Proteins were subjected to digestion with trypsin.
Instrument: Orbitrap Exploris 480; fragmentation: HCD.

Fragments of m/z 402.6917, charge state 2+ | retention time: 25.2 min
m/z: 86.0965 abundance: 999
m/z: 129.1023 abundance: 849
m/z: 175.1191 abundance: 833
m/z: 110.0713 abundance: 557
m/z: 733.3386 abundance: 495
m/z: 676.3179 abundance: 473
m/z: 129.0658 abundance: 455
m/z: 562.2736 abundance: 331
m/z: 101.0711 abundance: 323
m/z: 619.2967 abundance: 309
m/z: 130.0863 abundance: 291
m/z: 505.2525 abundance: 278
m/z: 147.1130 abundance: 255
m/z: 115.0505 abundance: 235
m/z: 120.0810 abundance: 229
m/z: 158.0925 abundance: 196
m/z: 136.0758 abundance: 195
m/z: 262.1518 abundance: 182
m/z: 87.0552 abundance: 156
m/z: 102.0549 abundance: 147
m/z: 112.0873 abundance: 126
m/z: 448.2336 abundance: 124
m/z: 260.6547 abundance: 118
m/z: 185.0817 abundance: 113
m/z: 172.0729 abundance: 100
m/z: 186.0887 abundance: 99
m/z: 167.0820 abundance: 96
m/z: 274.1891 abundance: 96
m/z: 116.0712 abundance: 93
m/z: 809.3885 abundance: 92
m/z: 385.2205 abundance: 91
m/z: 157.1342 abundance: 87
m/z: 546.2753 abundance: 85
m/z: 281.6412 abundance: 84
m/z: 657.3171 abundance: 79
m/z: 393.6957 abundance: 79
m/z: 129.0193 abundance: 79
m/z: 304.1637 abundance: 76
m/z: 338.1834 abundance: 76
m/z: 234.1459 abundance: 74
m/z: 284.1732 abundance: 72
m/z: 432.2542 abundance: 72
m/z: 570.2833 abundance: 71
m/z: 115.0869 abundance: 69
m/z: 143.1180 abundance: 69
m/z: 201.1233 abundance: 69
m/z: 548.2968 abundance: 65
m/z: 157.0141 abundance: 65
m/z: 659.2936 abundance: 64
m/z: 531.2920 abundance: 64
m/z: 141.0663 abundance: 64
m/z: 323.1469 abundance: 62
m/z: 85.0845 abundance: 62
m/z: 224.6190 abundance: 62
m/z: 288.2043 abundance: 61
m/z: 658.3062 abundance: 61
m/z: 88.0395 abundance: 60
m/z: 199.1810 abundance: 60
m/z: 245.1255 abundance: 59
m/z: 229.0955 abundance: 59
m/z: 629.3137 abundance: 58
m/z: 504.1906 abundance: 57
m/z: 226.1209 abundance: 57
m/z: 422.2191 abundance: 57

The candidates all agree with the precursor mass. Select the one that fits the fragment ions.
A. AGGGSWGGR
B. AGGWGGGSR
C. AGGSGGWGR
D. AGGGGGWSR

Pick D, AGGGGGWSR.

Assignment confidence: 99%
Peak identities:
| m/z | ion |
|---|---|
| 175.12 | y1 |
| 733.34 | y8 |
| 676.32 | y7 |
| 129.07 | b2 |
| 562.27 | y5 |
| 101.07 | a2 |
| 619.30 | y6 |
| 505.25 | y4 |
| 158.09 | a3 |
| 262.15 | y2 |
| 112.09 | R-NH3 immonium |
| 448.23 | y3 |
| 172.07 | GGG internal |
| 186.09 | b3 |
| 281.64 | y5++ |
| 659.29 | y7-NH3 |
| 658.31 | y7-H2O |
| 245.13 | y2-NH3 |
| 229.10 | GGGG internal |